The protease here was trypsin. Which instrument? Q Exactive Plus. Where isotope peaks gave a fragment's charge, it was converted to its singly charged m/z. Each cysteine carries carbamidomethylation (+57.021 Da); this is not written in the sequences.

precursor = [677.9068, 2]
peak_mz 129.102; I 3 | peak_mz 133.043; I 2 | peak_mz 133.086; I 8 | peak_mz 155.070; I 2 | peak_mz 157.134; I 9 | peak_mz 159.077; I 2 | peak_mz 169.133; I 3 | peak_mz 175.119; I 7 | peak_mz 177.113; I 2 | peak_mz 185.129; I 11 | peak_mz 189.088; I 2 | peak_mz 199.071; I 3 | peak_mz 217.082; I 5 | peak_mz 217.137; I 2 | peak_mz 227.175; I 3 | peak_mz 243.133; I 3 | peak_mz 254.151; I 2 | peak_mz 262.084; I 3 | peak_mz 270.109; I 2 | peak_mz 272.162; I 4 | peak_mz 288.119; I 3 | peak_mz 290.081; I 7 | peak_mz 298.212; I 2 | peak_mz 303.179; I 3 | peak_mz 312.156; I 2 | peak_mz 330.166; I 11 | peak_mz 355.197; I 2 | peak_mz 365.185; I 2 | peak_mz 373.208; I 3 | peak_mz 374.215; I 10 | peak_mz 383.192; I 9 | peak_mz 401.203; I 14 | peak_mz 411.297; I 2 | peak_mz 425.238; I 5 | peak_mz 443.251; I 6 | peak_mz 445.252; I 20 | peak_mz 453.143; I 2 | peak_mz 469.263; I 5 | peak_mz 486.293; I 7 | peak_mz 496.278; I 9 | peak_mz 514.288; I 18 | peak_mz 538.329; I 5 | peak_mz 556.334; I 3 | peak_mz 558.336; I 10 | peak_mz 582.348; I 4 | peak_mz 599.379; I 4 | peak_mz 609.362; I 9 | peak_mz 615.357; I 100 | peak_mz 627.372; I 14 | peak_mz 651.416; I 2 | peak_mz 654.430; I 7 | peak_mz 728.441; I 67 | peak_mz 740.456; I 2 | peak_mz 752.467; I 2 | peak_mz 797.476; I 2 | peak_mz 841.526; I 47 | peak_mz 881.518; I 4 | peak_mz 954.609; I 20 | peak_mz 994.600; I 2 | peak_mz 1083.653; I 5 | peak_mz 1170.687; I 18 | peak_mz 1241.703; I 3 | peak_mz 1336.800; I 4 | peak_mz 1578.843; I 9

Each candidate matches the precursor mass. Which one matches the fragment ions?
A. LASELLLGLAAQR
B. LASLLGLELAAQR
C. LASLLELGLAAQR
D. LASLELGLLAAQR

A
Looking at matched b and y ions, we get 18 for A, 11 for B, 15 for C and 15 for D.

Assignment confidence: confident, 99%
Fragment ions: 175.119 [y1], 303.179 [y2], 374.215 [y3], 445.252 [y4], 558.336 [y5], 615.357 [y6], 728.441 [y7], 841.526 [y8], 954.609 [y9], 1083.653 [y10], 1170.687 [y11], 185.129 [b2], 272.162 [b3], 401.203 [b4], 514.288 [b5], 627.372 [b6], 740.456 [b7], 797.476 [b8], 254.151 [b3-H2O], 383.192 [b4-H2O], 496.278 [b5-H2O], 609.362 [b6-H2O], 157.134 [a2], 373.208 [a4], 486.293 [a5], 599.379 [a6], 159.077 [internal AS], 189.088 [internal SE-CO], 199.071 [internal SE-H2O], 217.082 [internal SE], 227.175 [internal LL], 243.133 [internal EL], 270.109 [internal ASE-H2O], 288.119 [internal ASE], 312.156 [internal SEL-H2O], 330.166 [internal SEL], 443.251 [internal SELL]